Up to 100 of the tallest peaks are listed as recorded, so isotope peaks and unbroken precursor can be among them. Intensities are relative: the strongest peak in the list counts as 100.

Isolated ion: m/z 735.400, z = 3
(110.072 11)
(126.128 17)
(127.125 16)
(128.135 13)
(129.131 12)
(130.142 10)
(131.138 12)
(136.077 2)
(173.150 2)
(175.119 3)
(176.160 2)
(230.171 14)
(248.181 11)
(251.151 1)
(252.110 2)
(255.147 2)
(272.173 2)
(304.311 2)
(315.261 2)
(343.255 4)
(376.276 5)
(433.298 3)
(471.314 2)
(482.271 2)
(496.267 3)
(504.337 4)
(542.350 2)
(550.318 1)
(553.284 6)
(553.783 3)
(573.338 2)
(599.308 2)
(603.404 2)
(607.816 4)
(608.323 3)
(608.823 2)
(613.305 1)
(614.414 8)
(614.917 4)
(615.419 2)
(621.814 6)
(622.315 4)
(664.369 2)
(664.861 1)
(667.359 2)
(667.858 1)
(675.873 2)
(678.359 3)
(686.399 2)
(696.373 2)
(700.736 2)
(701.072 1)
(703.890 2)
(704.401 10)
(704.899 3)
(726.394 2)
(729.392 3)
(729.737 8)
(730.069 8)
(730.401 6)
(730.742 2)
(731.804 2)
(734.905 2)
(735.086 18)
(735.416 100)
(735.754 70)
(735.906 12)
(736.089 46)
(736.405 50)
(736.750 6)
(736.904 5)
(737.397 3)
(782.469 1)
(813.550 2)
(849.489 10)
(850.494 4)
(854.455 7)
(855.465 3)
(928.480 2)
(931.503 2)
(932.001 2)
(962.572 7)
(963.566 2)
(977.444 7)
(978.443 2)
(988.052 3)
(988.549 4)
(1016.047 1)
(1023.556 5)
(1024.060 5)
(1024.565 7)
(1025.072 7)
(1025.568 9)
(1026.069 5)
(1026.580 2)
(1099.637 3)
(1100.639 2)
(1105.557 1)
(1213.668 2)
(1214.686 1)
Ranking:
#1 (tmt)-LNGPQDHNHLLYSTIPR (very strong)
Modifications: a TMT 6/10/11-plex tag on the N-terminus
Calculated mass: 2203.1701 Da
Source protein: Catenin delta 1 (Ctnnd1, A0ABK0LIE1)
Taxon: Rattus norvegicus
Precursor neutral mass: 2203.178 Da
Labelled peaks:
110.072 immonium H
126.128 reporter ion
127.125 reporter ion
128.135 reporter ion
129.131 reporter ion
130.142 reporter ion
131.138 reporter ion
136.077 immonium Y
175.119 y1
230.171 tag ion
255.147 y2-NH3
272.173 y2
315.261 a1
343.255 b1
496.267 b7++
550.318 y9++
553.284 b8++
553.783 b8++ 13C
573.338 y5
613.305 b9-NH3++
621.814 b9++
622.315 b9++ 13C
667.359 y11-NH3++
667.858 y11-NH3++ 13C
675.873 y11++
678.359 b10++
726.394 b11-NH3++
729.392 parent-H2O+++
849.489 y7
850.494 y7 13C
854.455 b6
855.465 b6 13C
962.572 y8
1099.637 y9
1100.639 y9 13C
1105.557 b8
1213.668 y10

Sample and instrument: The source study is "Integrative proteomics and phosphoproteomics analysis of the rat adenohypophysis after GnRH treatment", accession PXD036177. organism=Rattus norvegicus. Sample conditions: material: adenohypophysis; multiplexed conditions: negative control and GnRH (gonadorelin) treated. Proteolysis was carried out with trypsin. Instrument used: Q Exactive HF. Fragmentation used: HCD.